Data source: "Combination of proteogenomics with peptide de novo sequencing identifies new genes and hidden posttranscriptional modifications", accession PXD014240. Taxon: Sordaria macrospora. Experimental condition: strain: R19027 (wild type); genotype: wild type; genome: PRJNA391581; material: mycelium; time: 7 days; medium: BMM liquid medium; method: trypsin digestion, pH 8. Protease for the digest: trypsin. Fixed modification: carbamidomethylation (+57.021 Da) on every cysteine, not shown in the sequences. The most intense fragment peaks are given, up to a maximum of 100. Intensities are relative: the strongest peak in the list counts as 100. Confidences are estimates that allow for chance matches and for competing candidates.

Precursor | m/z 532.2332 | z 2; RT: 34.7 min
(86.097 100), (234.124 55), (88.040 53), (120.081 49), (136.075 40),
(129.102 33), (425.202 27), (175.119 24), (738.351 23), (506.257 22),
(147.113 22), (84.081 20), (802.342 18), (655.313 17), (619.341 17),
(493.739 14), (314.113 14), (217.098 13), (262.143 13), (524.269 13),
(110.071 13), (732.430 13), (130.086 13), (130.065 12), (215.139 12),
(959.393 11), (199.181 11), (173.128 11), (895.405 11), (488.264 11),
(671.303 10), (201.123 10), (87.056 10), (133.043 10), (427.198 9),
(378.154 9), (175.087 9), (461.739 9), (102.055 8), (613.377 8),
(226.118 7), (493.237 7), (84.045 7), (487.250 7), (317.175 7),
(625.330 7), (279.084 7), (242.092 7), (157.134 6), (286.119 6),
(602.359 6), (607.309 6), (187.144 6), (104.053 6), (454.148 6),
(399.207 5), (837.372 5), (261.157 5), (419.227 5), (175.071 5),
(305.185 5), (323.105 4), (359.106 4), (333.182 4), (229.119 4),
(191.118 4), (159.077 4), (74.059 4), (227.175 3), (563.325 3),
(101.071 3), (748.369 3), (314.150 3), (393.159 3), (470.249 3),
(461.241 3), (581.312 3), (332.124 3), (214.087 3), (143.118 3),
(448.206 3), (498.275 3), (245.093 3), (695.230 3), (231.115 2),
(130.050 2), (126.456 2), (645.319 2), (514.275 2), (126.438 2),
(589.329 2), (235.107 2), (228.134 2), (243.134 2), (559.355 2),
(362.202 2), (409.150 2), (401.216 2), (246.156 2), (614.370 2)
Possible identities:
#1 NFM[Oxidation]MVYDK: weak, 50%
#2 NFMM[Oxidation]VYDK: weak, 50%
Too few site-determining ions to place the modification firmly.
Fragment matches (top candidate): 84.081: immonium K-NH3, 87.056: a1, 88.040: immonium D, 104.053: immonium M, 120.081: immonium F, 129.102: y1-H2O, 130.086: y1-NH3, 136.075: immonium Y, 147.113: y1, 234.124: a2, 245.093: b2-NH3, 262.143: y2, 378.154: internal M[Oxidation]MV, 393.159: y6-NH3++, 409.150: b3, 425.202: y3, 506.257: y4-H2O, 524.269: y4, 655.313: y5, 738.351: y6-CH4SO, 802.342: b6